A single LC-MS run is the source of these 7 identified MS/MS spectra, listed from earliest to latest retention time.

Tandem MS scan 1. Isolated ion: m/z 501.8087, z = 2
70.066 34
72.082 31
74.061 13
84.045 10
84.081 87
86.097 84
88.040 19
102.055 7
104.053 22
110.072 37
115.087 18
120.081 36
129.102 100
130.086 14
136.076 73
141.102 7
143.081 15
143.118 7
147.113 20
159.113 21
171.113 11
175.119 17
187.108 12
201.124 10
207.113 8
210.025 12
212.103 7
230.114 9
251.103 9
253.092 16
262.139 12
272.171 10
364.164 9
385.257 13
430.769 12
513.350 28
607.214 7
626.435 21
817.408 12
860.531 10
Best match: AASFIKLPR
How sure: 99%
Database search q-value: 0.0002
Precursor neutral mass: 1001.603 Da
Residues whose order the peaks leave open: none
Fragment annotation: 84.081 immonium K-17; 86.097 immonium L/I; 120.081 immonium F; 70.066 immonium P; 513.350 y4; 626.435 y5; 115.087 a2; 175.119 y1; 143.081 b2; 385.257 y3; 430.769 y7^2+; 860.531 y7; 272.171 y2; 230.114 b3; 212.103 b3-18

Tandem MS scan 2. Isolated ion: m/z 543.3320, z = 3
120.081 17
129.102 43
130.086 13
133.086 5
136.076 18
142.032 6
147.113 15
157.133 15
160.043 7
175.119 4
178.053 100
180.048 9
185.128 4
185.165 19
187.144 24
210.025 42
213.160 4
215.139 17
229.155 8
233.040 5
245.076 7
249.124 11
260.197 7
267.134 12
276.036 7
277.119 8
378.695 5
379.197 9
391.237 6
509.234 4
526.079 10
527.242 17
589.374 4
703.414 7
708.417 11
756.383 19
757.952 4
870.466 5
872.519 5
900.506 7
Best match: IVKVDKELNVVMIK
How sure: 99%
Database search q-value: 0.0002
Precursor neutral mass: 1626.974 Da
Residues whose order the peaks leave open: K3-L8
Fragment annotation: 129.102 y1-18; 185.165 a2; 147.113 y1; 130.086 y1-17; 708.417 y12^2+; 260.197 y2; 703.414 y6; 391.237 y3; 589.374 y5; 213.160 b2; 757.952 y13^2+

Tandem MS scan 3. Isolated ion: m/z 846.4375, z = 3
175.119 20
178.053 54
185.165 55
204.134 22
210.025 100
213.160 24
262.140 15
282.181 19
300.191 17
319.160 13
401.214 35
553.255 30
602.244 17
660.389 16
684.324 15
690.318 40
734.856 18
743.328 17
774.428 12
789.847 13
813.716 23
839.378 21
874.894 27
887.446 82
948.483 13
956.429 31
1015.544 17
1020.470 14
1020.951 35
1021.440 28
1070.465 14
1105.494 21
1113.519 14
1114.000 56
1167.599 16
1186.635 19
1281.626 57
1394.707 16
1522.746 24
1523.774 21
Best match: YRQLVNSSFADLQKPQTELDGK
How sure: 90%
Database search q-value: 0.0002
Precursor neutral mass: 2536.291 Da
Residues whose order the peaks leave open: Y1-V5, F9-D11, P15-L19, G21-K22
Fragment annotation: 887.446 y8; 1281.626 b11; 1522.746 b13; 204.134 y2; 1015.544 y9; 660.389 b5; 1167.599 b20^2+; 1394.707 b12; 684.324 internal PQTELD; 948.483 b8; 319.160 y3; 774.428 b6

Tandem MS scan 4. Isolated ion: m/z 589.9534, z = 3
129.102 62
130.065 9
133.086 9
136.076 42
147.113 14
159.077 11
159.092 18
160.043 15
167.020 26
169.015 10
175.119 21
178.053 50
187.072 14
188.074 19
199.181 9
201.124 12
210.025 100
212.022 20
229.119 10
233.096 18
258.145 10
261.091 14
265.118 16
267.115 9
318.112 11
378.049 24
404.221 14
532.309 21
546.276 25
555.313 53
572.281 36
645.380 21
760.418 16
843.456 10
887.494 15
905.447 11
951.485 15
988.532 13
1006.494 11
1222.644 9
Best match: MEGVESFDIDIKEQK
How sure: 99%
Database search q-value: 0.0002
Precursor neutral mass: 1766.838 Da
Residues whose order the peaks leave open: V4-E5, S6-F7, D8-I9, D10-I11, E13-Q14
Fragment annotation: 129.102 y1-18; 546.276 y14^3+; 532.309 y4; 233.096 a2; 760.418 y6; 147.113 y1; 261.091 b2; 404.221 y3; 988.532 y8; 318.112 b3; 258.145 y2-17; 1222.644 y10

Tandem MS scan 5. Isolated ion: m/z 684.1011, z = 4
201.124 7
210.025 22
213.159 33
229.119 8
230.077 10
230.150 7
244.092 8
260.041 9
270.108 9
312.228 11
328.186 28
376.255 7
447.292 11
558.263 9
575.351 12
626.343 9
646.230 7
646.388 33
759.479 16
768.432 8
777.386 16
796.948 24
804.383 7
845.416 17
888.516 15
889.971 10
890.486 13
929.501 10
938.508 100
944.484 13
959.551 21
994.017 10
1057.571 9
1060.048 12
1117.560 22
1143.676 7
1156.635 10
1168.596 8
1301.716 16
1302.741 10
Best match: VLDATDNEPWGPHGTALAEIAQATKK
How sure: 99%
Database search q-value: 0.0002
Precursor neutral mass: 2732.375 Da
Residues whose order the peaks leave open: V1-L2, A4-T5, N7-E8, P12-T15, A16-L17, T24-K26
Fragment annotation: 938.508 y18^2+; 646.388 y6; 213.159 b2; 328.186 b3; 796.948 y16^2+; 1117.560 y21^2+; 959.551 y9; 759.479 y7; 888.516 y8; 1060.048 y20^2+; 575.351 y5; 447.292 y4; 889.971 y17^2+; 929.501 y18-18^2+; 994.017 y19-18^2+; 230.077 internal DN; 768.432 y15^2+; 244.092 internal NE; 229.119 internal LD; 201.124 internal LD-28; 376.255 y3; 230.150 internal TK; 1143.676 y11
Another precursor seems to contribute: LVVIVDVVDQNR, charge 2, m/z 684.89; its peaks: 312.228 b3; 845.416 y7; 944.484 y8; 1156.635 y10

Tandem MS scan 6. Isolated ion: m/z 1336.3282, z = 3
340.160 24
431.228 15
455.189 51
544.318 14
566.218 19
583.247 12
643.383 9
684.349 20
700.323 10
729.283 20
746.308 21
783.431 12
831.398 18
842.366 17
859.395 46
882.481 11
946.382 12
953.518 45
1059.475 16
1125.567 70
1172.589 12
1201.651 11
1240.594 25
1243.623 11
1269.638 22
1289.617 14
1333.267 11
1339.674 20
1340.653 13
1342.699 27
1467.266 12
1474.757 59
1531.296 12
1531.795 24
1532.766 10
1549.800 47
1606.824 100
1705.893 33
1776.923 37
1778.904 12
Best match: AEPGANDQYLPSFVIVDDNGKAVGPIVDGDAVVTFNFR
How sure: 90%
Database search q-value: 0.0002
Precursor neutral mass: 4005.963 Da
Residues whose order the peaks leave open: A1-E2, P3-Y9, P11-K21, P25-I26, G29-D30, T34-R38
Fragment annotation: 1606.824 y15; 1125.567 y10; 1474.757 y28^2+; 455.189 internal PGAND; 1549.800 y14; 953.518 y8; 1776.923 y17; 1705.893 y16; 1240.594 y11; 1531.795 y14-18; 340.160 internal PGAN; 1269.638 y36^3+; 684.349 y5; 1339.674 y12; 1059.475 b10; 431.228 internal PSFV; 946.382 b9; 1531.296 y29^2+; 583.247 internal PGANDQ; 882.481 y7; 1532.766 y14-17; 643.383 internal PSFVIV

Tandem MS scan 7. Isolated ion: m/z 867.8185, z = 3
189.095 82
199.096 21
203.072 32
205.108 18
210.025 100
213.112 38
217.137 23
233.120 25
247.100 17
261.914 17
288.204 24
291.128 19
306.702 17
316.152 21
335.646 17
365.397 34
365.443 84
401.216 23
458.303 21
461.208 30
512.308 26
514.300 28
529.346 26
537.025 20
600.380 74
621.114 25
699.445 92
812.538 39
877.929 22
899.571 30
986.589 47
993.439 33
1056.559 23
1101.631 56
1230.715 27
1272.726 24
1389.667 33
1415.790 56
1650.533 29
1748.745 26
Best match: LMTDVPFGVLLSGGLDSSLVAAVALR
How sure: 90%
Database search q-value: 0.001
Precursor neutral mass: 2600.434 Da
Residues whose order the peaks leave open: L1-D4, V5-L11, S12-L15, D16-S17, L19-V20, A22-A24, L25-R26
Fragment annotation: 600.380 y6; 1101.631 y11; 1415.790 y15; 812.538 y8; 899.571 y9; 461.208 b4; 514.300 internal PFGVL; 529.346 y5; 288.204 y2; 217.137 a2; 401.216 internal VPFG; 316.152 internal TDV

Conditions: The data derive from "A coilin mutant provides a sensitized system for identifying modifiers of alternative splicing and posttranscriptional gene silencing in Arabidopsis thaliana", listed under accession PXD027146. The sample was sourced from Arabidopsis thaliana. Immunoprecipitation-mass spectrometry was used to find proteins that interact with coilin in Arabidopsis. Transgenic seedlings expressing epitope-tagged coilin (coilin-FLAG, FLAG-coilin or coilin-mRed) were used as bait, with anti-FLAG or RFP-trap pull-downs. 2-week-old seedlings ground in liquid nitrogen, extracted in SPII+ buffer, anti-FLAG M2 or RFP-trap magnetic bead IP; digested peptides run on an Ultimate 3000 nanoLC with a 90 min gradient on a Q Exactive; Proteome Discoverer search against Araport11. Sample details: strain: Col-0; material: seedlings; time: 2 weeks old. The peptides result from digestion with trypsin. Instrument = Q Exactive; fragmentation = HCD.